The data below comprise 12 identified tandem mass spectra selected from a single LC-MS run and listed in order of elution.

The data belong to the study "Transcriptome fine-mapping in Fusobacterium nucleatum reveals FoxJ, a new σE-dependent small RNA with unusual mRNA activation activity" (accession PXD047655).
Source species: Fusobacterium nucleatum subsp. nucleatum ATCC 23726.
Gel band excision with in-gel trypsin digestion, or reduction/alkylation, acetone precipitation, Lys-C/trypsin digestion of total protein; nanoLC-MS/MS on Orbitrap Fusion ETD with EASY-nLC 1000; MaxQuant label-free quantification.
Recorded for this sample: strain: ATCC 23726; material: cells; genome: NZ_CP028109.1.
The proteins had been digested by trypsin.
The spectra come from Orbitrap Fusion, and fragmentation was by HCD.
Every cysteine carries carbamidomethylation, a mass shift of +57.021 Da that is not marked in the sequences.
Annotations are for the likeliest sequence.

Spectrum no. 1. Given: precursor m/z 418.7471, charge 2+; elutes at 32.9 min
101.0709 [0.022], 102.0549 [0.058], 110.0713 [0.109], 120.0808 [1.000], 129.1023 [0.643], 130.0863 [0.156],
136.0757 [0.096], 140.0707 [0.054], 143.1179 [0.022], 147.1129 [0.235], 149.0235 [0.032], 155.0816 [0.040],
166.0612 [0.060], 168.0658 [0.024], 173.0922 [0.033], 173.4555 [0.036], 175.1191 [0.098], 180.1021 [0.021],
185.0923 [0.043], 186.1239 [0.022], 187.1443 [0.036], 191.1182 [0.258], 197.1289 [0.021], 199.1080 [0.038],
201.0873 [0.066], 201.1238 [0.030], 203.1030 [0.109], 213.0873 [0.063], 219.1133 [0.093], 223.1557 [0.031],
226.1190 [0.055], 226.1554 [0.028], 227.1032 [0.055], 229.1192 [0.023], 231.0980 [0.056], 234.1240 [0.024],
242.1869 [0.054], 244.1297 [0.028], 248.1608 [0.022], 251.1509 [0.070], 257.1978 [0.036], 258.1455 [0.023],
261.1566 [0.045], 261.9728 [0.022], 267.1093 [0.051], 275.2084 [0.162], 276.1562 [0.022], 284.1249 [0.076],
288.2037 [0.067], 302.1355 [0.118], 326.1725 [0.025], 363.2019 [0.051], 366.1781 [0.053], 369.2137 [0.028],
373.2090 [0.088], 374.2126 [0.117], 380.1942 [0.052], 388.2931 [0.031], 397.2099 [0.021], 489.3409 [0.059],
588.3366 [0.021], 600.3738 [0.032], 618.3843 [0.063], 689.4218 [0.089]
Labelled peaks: 147.1129: y1; 275.2084: y2; 388.2931: y3; 489.3409: y4; 618.3843: y5; 689.4218: y6; 219.1133: b2; 129.1023: y1-H2O; 130.0863: y1-NH3; 257.1978: y2-H2O; 600.3738: y5-H2O; 191.1182: a2; 173.0922: internal AE-CO; 201.0873: internal AE; 203.1030: internal ET-CO; 213.0873: internal ET-H2O; 231.0980: internal ET; 242.1869: internal IK; 284.1249: internal AET-H2O; 302.1355: internal AET; 102.0549: E immonium; 120.0808: F immonium
Putative peptide: FAETIKK
ID confidence: 99%
Also possible: none
Matched intensity: 66%
Protein match: AlgX/AlgJ SGNH hydrolase-like domain-containing protein (HMPREF0397_1937, D5RFF2)
Protein's organism: Fusobacterium nucleatum

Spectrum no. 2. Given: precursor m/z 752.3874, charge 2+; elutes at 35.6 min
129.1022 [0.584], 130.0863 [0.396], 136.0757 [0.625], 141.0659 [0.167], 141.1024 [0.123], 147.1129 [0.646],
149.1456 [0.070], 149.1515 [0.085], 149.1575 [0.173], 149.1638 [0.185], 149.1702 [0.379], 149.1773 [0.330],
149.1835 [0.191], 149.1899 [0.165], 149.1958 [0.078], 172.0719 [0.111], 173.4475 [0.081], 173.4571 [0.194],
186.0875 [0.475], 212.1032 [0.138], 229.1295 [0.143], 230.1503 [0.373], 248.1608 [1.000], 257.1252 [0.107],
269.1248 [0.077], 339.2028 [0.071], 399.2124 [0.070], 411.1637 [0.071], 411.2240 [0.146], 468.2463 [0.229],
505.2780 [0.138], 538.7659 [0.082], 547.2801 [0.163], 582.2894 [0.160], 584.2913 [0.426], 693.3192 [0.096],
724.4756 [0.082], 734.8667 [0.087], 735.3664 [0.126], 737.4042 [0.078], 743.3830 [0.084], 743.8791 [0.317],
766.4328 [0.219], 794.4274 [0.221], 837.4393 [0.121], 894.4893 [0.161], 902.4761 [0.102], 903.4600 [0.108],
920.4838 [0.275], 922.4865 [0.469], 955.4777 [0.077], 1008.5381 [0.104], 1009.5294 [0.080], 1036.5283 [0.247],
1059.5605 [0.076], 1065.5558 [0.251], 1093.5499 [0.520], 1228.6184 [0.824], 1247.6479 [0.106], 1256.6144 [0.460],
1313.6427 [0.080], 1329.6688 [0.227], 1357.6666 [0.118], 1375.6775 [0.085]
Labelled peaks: 147.1129: y1; 248.1608: y2; 411.2240: y3; 468.2463: y4; 582.2894: y5; 920.4838: y8; 1247.6479: y11; 186.0875: b3; 257.1252: b4; 584.2913: b7; 794.4274: b9; 922.4865: b10; 1036.5283: b11; 1093.5499: b12; 547.2801: b12^2+; 1256.6144: b13; 1357.6666: b14; 129.1022: y1-H2O; 130.0863: y1-NH3; 230.1503: y2-H2O; 693.3192: y6-NH3; 902.4761: y8-H2O; 903.4600: y8-NH3; 1059.5605: y9-NH3; 411.1637: b6-NH3; 538.7659: b12-NH3^2+; 229.1295: a4; 766.4328: a9; 894.4893: a10; 1008.5381: a11; 1065.5558: a12; 1228.6184: a13; 1329.6688: a14; 743.3830: parent-H2O^2+; 743.8791: parent-NH3^2+; 172.0719: internal GN; 339.2028: internal PLQ; 399.2124: internal AGNR; 136.0757: Y immonium
Putative peptide: GGAAGNRPLQNGYTK
ID confidence: 99%
Also possible: none
Matched intensity: 76%
Protein match: Autotransporter domain-containing protein (HMPREF0397_1414, D5RDX9)
Protein's organism: Fusobacterium nucleatum

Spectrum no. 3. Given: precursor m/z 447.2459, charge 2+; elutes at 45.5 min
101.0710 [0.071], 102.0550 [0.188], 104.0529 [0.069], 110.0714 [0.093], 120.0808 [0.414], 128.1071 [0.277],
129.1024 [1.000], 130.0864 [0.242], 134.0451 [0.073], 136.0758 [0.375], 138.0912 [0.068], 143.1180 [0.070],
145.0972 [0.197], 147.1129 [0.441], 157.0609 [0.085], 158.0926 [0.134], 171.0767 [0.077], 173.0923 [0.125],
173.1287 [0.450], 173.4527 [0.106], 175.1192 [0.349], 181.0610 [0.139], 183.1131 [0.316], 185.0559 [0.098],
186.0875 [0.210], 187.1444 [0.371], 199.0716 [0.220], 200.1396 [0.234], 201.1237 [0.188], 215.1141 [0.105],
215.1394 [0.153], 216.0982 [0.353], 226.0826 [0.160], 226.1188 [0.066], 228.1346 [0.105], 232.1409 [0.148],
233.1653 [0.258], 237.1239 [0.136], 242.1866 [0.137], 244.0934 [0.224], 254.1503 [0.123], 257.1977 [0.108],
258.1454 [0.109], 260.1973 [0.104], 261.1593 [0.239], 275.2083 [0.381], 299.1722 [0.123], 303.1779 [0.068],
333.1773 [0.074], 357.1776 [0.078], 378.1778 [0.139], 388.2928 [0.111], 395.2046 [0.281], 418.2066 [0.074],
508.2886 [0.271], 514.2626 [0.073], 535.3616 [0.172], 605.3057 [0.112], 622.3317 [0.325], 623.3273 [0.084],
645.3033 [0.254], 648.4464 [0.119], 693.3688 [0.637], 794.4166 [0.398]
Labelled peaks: 175.1192: y1; 232.1409: y2; 395.2046: y3; 508.2886: y4; 622.3317: y5; 693.3688: y6; 794.4166: y7; 201.1237: b2; 158.0926: y1-NH3; 215.1141: y2-NH3; 378.1778: y3-NH3; 605.3057: y5-NH3; 183.1131: b2-H2O; 254.1503: b3-H2O; 173.1287: a2; 299.1722: internal ANL; 136.0758: Y immonium
Putative peptide: VTANLYGR
ID confidence: 99%
Also possible: none
Matched intensity: 34%
Protein match: Autotransporter domain-containing protein (HMPREF0397_1414, D5RDX9)
Protein's organism: Fusobacterium nucleatum

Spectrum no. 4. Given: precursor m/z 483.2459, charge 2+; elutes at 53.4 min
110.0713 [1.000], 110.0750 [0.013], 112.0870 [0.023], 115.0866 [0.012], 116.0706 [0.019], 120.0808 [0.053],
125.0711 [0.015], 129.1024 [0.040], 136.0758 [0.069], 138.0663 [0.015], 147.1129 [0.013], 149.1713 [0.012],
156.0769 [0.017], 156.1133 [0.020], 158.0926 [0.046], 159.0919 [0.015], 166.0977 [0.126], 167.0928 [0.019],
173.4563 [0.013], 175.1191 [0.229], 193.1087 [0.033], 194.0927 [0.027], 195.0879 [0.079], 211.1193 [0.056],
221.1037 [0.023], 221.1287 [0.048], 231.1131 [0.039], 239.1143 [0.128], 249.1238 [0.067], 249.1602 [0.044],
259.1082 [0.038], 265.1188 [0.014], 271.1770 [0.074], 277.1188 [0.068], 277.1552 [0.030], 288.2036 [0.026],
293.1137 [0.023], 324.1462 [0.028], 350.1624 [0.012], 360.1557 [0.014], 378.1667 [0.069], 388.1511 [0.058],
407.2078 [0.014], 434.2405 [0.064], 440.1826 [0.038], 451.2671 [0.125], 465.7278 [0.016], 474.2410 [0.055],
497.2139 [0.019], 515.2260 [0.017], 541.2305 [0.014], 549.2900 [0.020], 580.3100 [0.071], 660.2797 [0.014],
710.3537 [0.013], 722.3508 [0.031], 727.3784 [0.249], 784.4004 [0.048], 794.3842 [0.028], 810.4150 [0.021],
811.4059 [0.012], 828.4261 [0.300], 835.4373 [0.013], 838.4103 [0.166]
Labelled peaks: 175.1191: y1; 288.2036: y2; 451.2671: y3; 580.3100: y4; 727.3784: y5; 828.4261: y6; 239.1143: b2; 515.2260: b4; 158.0926: y1-NH3; 271.1770: y2-NH3; 434.2405: y3-NH3; 710.3537: y5-NH3; 810.4150: y6-H2O; 811.4059: y6-NH3; 221.1037: b2-H2O; 497.2139: b4-H2O; 660.2797: b5-H2O; 211.1193: a2; 474.2410: parent-H2O^2+; 221.1287: internal TF-CO; 231.1131: internal TF-H2O; 249.1238: internal TF; 249.1602: internal YL-CO; 259.1082: internal FE-H2O; 265.1188: internal EY-CO; 277.1188: internal FE; 277.1552: internal YL; 293.1137: internal EY; 360.1557: internal TFE-H2O; 378.1667: internal TFE; 440.1826: internal FEY; 541.2305: internal TFEY; 110.0713: H immonium; 112.0870: R-NH3 immonium; 120.0808: F immonium; 136.0758: Y immonium
Putative peptide: HTFEYLR
ID confidence: 99%
Also possible: none
Matched intensity: 78%
Protein match: Asparagine--tRNA ligase (asnS, Q8RH70)
Protein's organism: Fusobacterium nucleatum

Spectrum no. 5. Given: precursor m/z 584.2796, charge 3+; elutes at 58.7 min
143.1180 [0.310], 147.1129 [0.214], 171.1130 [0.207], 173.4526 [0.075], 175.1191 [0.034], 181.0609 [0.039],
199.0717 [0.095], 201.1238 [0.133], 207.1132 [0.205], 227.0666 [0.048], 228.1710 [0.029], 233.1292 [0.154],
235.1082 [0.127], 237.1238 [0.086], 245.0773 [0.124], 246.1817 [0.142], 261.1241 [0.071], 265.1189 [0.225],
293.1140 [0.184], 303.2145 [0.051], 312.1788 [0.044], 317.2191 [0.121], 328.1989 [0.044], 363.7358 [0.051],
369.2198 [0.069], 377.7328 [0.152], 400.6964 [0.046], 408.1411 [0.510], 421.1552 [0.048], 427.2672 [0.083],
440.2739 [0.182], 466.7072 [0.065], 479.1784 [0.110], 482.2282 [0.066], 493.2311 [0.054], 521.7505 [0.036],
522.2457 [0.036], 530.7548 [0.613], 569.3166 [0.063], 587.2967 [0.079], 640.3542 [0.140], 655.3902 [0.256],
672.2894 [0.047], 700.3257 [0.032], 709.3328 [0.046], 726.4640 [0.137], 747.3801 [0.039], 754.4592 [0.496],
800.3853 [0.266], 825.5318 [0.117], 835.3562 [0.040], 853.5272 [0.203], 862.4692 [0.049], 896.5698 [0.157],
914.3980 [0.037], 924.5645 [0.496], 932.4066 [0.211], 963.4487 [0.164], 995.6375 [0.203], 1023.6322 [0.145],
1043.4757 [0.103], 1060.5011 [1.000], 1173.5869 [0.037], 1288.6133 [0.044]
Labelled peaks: 147.1129: y1; 303.2145: y2; 440.2739: y3; 569.3166: y4; 640.3542: y5; 800.3853: y6; 400.6964: y6^2+; 963.4487: y7; 482.2282: y7^2+; 1060.5011: y8; 530.7548: y8^2+; 1173.5869: y9; 587.2967: y9^2+; 1288.6133: y10; 709.3328: y11^2+; 171.1130: b2; 1043.4757: y8-NH3; 521.7505: y8-H2O^2+; 522.2457: y8-NH3^2+; 700.3257: y11-H2O^2+; 143.1180: a2; 408.1411: internal YED; 421.1552: internal PYC; 479.1784: internal AYED
Putative peptide: VAYEDIPYCAEHRK
ID confidence: 99%
Also possible: none
Matched intensity: 46%
Protein match: ABC transporter, solute-binding protein (HMPREF0397_0709, D5RBX4)
Protein's organism: Fusobacterium nucleatum

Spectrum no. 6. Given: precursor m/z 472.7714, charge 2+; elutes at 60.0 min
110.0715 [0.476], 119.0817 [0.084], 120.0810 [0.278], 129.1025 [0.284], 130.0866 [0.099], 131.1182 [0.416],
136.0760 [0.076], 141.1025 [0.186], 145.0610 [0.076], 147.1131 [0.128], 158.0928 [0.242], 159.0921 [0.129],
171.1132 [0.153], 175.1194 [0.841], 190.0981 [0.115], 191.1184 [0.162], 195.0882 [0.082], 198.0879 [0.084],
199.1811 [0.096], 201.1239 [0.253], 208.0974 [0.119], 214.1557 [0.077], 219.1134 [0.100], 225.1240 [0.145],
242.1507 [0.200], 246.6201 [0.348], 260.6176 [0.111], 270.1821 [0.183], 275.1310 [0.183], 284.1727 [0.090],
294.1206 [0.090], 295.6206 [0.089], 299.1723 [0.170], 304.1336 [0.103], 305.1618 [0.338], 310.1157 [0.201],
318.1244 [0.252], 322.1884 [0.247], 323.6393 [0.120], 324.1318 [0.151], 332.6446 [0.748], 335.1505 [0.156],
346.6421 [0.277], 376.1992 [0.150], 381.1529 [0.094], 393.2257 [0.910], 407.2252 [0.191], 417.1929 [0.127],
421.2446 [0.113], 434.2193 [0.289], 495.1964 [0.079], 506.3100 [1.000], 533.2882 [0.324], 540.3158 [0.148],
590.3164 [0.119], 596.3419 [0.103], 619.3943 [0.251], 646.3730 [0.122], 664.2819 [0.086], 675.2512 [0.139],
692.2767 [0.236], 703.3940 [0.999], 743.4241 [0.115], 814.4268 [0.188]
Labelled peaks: 175.1194: y1; 335.1505: y2; 434.2193: y3; 533.2882: y4; 646.3730: y5; 703.3940: y6; 242.1507: b2; 299.1723: b3; 158.0928: y1-NH3; 318.1244: y2-NH3; 417.1929: y3-NH3; 814.4268: y7-NH3; 225.1240: b2-NH3; 214.1557: a2; 270.1821: internal GLV
Putative peptide: LQGLVVCR
ID confidence: 99%
Also possible: none
Matched intensity: 30%
Protein match: DNA-directed RNA polymerase subunit beta (rpoB, Q8RHI6)
Protein's organism: Fusobacterium nucleatum

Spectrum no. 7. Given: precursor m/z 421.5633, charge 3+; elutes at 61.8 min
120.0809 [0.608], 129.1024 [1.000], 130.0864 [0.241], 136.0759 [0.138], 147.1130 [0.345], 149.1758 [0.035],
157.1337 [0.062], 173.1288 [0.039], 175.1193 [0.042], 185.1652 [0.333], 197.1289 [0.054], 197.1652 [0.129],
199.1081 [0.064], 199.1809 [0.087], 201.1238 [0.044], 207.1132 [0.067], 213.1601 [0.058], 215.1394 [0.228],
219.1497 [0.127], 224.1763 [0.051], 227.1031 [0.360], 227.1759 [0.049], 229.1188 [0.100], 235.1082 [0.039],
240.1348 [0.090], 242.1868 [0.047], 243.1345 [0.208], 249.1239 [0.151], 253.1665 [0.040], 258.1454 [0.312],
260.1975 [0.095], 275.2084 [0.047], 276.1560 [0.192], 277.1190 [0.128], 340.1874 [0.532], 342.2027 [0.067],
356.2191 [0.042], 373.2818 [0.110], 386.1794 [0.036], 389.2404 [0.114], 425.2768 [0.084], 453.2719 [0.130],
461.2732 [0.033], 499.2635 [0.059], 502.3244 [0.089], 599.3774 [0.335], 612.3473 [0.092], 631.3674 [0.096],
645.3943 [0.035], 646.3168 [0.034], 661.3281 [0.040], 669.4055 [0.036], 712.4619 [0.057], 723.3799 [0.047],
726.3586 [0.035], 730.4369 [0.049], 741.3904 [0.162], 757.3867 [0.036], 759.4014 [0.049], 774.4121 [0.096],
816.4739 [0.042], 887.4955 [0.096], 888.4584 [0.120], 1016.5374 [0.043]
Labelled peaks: 147.1130: y1; 276.1560: y2; 661.3281: y5; 774.4121: y6; 887.4955: y7; 1016.5374: y8; 129.1024: y1-H2O; 130.0864: y1-NH3; 258.1454: y2-H2O; 757.3867: y6-NH3; 219.1497: a2; 356.2191: internal EII; 386.1794: internal RND; 499.2635: internal IRND; 120.0809: F immonium
Putative peptide: VFEIIRNDEK
ID confidence: 99%
Also possible: none
Matched intensity: 39%
Protein match: UDP-N-acetylglucosamine--N-acetylmuramyl-(pentapeptide) pyrophosphoryl-undecaprenol N-acetylglucosamine transferase (murG, Q8R5N5)
Protein's organism: Fusobacterium nucleatum

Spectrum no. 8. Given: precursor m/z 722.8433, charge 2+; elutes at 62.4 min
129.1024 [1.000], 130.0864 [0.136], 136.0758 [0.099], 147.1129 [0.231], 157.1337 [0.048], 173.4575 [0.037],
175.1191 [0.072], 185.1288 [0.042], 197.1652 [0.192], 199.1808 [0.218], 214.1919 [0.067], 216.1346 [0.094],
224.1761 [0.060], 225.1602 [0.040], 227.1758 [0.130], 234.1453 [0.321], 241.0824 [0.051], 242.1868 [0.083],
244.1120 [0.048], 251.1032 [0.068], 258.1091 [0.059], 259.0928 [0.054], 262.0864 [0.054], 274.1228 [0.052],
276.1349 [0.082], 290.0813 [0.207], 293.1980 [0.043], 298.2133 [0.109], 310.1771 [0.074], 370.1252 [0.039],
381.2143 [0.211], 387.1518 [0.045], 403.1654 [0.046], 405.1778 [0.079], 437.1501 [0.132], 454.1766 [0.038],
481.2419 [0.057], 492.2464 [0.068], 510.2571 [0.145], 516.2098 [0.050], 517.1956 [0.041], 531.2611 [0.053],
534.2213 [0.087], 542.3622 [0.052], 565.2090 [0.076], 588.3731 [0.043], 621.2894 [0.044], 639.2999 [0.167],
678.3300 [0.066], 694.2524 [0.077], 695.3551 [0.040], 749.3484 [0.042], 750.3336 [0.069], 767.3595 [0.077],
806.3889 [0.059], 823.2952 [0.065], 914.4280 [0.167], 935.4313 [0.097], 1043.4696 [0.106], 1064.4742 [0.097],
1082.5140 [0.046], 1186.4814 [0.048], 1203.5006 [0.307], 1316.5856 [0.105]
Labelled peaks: 147.1129: y1; 234.1453: y2; 381.2143: y3; 510.2571: y4; 639.2999: y5; 767.3595: y6; 914.4280: y7; 1043.4696: y8; 1203.5006: y9; 1316.5856: y10; 242.1868: b2; 531.2611: b4; 678.3300: b5; 806.3889: b6; 935.4313: b7; 1064.4742: b8; 129.1024: y1-H2O; 130.0864: y1-NH3; 216.1346: y2-H2O; 492.2464: y4-H2O; 621.2894: y5-H2O; 749.3484: y6-H2O; 750.3336: y6-NH3; 1186.4814: y9-NH3; 224.1761: b2-H2O; 225.1602: b2-NH3; 214.1919: a2; 241.0824: internal EE-H2O; 258.1091: internal QE; 259.0928: internal EE; 262.0864: internal CE-CO; 274.1228: internal IC; 276.1349: internal FQ; 290.0813: internal CE; 387.1518: internal QEE; 403.1654: internal ICE; 405.1778: internal EFQ; 437.1501: internal CEF; 534.2213: internal EFQE; 565.2090: internal CEFQ
Putative peptide: KICEFQEEFSK
ID confidence: 99%
Also possible: none
Matched intensity: 74%
Protein match: Polyribonucleotide nucleotidyltransferase (pnp, Q8RIA1)
Protein's organism: Fusobacterium nucleatum

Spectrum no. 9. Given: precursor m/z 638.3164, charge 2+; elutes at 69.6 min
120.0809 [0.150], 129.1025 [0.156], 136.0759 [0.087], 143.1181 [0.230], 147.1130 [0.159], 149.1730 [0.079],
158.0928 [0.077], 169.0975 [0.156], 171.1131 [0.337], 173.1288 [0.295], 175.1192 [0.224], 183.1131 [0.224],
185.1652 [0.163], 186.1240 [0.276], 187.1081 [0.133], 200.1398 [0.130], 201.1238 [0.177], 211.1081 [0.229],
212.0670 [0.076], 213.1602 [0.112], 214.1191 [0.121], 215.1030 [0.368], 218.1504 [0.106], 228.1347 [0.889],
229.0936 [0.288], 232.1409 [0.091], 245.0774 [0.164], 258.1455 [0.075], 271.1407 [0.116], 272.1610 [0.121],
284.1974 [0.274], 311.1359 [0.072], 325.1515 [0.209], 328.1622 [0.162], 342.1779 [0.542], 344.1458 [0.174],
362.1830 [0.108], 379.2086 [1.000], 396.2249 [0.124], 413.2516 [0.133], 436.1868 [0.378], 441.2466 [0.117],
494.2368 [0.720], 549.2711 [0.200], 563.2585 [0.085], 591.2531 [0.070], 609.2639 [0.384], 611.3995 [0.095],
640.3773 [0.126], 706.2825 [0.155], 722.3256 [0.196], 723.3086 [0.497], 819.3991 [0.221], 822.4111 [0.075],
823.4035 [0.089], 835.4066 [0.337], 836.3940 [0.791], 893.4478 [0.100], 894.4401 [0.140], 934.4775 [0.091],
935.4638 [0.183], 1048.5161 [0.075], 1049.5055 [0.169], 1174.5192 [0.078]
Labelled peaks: 147.1130: y1; 436.1868: y3; 549.2711: y4; 819.3991: y7; 215.1030: b2; 344.1458: b3; 129.1025: y1-H2O; 258.1455: y2-H2O; 187.1081: a2
Putative peptide: VDELGNVICEK
ID confidence: 90%
Also possible: none
Matched intensity: 13%
Protein match: 3-oxoacid CoA-transferase, A subunit (ctfA, D5RCS0)
Protein's organism: Fusobacterium nucleatum
Likely also present: LNNVLNNDFGR (2+, m/z 638.32): 175.1192: y1; 228.1347: b2; 232.1409: y2; 342.1779: b3; 379.2086: y3; 441.2466: b4; 494.2368: y4; 722.3256: y6; 835.4066: y7; 934.4775: y8; 1048.5161: y9

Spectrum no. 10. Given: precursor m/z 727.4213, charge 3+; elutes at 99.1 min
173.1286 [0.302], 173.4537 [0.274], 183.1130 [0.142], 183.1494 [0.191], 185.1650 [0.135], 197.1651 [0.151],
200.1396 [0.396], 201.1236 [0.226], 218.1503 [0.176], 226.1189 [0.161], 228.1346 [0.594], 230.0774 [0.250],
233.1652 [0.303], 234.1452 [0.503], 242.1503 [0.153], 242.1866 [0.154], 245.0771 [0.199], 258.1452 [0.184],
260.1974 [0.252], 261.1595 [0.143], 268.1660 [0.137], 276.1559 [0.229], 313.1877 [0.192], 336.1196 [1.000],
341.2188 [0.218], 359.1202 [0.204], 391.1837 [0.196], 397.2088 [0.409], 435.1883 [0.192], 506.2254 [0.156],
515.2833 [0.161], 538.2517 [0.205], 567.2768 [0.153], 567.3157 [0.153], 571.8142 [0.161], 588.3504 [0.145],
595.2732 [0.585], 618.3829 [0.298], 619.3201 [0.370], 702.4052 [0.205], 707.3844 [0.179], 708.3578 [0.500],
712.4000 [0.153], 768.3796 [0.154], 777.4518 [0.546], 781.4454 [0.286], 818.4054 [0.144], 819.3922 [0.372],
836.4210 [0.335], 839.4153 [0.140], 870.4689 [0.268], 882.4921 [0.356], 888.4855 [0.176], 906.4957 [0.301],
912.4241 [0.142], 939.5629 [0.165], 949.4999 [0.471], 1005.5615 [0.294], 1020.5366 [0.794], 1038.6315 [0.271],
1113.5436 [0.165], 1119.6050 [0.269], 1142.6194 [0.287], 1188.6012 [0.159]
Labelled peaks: 234.1452: y2; 397.2088: y3; 567.3157: y5; 777.4518: y7; 906.4957: y8; 1005.5615: y9; 1142.6194: y10; 571.8142: y10^2+; 242.1866: b2; 939.5629: b9; 1038.6315: b10; 588.3504: b11^2+; 702.4052: b13^2+; 888.4855: y8-H2O; 258.1452: internal SLG; 268.1660: internal PLG; 341.2188: internal LNL
Putative peptide: KLNLVSLGNVHVEPLGLYSK
ID confidence: 90%
Also possible: none
Matched intensity: 25%
Protein match: NLPA lipoprotein (metQ, D5RAR6)
Protein's organism: Fusobacterium nucleatum
Likely also present: DGYVALQLGFDEK (2+, m/z 727.86): 276.1559: y2; 336.1196: b3; 391.1837: y3; 435.1883: b4; 506.2254: b5; 538.2517: y4; 595.2732: y5; 708.3578: y6; 836.4210: y7; 949.4999: y8; 1020.5366: y9; 1119.6050: y10

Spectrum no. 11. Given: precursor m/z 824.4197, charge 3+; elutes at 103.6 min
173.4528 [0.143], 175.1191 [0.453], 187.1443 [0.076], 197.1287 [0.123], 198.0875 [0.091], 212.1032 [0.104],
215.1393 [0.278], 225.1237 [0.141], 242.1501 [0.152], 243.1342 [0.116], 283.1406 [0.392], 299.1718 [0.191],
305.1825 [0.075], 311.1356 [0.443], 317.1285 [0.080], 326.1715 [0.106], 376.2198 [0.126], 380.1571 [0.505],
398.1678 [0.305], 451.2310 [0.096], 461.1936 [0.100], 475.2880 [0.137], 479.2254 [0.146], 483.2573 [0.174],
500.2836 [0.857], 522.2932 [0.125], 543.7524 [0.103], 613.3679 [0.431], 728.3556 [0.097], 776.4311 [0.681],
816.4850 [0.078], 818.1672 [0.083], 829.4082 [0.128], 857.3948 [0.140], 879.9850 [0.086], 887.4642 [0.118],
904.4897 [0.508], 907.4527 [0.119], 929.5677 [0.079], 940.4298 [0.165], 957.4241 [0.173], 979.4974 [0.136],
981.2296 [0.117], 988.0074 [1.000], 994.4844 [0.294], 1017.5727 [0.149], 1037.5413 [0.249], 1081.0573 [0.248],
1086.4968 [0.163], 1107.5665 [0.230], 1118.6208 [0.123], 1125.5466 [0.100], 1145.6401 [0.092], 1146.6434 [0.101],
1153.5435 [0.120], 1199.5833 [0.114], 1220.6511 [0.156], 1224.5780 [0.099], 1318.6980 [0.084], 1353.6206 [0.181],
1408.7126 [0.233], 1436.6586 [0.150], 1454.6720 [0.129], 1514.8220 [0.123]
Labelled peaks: 175.1191: y1; 500.2836: y4; 613.3679: y5; 776.4311: y6; 904.4897: y7; 1017.5727: y8; 1118.6208: y9; 1318.6980: y11; 1514.8220: y13; 988.0074: y17^2+; 1037.5413: y18^2+; 1081.0573: y19^2+; 311.1356: b4; 398.1678: b5; 957.4241: b10; 1153.5435: b12; 1224.5780: b13; 1353.6206: b14; 1454.6720: b15; 483.2573: y4-NH3; 887.4642: y7-NH3; 979.4974: y17-NH3^2+; 1107.5665: y20-H2O^2+; 380.1571: b5-H2O; 479.2254: b6-H2O; 1436.6586: b15-H2O; 212.1032: a3; 283.1406: a4; 1125.5466: a12; 187.1443: internal TL-CO; 197.1287: internal PV; 215.1393: internal TL; 242.1501: internal LQ; 317.1285: internal VGC; 326.1715: internal PLD; 461.1936: internal GCSR
Putative peptide: (-17.03)-QAGASVGCSRPVAETLQYLPLDR
ID confidence: 99%
Also possible: none
Matched intensity: 72%
Protein match: Rubredoxin (bcd, D5RDA0)
Protein's organism: Fusobacterium nucleatum

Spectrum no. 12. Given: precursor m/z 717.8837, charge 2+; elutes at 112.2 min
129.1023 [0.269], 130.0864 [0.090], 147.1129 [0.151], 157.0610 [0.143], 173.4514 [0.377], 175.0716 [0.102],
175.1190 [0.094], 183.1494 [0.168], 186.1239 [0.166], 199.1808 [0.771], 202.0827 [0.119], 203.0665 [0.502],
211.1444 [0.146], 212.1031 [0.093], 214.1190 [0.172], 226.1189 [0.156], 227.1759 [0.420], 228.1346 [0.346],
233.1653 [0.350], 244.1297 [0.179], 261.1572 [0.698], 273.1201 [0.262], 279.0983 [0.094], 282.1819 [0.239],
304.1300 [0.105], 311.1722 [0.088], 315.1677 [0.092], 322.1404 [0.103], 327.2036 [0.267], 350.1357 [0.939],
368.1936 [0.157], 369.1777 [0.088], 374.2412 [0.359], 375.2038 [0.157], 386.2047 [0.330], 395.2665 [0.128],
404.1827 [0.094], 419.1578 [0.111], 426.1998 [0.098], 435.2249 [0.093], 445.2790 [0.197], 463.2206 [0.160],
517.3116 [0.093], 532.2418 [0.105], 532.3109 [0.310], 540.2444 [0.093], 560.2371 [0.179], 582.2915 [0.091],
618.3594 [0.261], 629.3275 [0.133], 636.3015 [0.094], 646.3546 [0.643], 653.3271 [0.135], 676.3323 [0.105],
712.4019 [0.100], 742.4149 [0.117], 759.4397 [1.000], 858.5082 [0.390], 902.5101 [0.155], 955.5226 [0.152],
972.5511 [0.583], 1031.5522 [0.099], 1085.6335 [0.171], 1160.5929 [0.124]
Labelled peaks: 147.1129: y1; 261.1572: y2; 374.2412: y3; 445.2790: y4; 532.3109: y5; 646.3546: y6; 759.4397: y7; 858.5082: y8; 972.5511: y9; 1085.6335: y10; 203.0665: b2; 350.1357: b3; 463.2206: b4; 676.3323: b6; 129.1023: y1-H2O; 130.0864: y1-NH3; 244.1297: y2-NH3; 629.3275: y6-NH3; 315.1677: y6-NH3^2+; 742.4149: y7-NH3; 955.5226: y9-NH3; 560.2371: b5-NH3; 175.0716: a2; 322.1404: a3; 435.2249: a4; 186.1239: internal NV-CO; 202.0827: internal NS; 214.1190: internal NV; 228.1346: internal LN; 273.1201: internal NSA; 327.2036: internal LNV; 375.2038: internal FLN; 386.2047: internal INSA
Putative peptide: SDFLNVINSALNK
ID confidence: 99%
Also possible: none
Matched intensity: 64%
Protein match: Phosphoribosylamine--glycine ligase (purD, Q8REV7)
Protein's organism: Fusobacterium nucleatum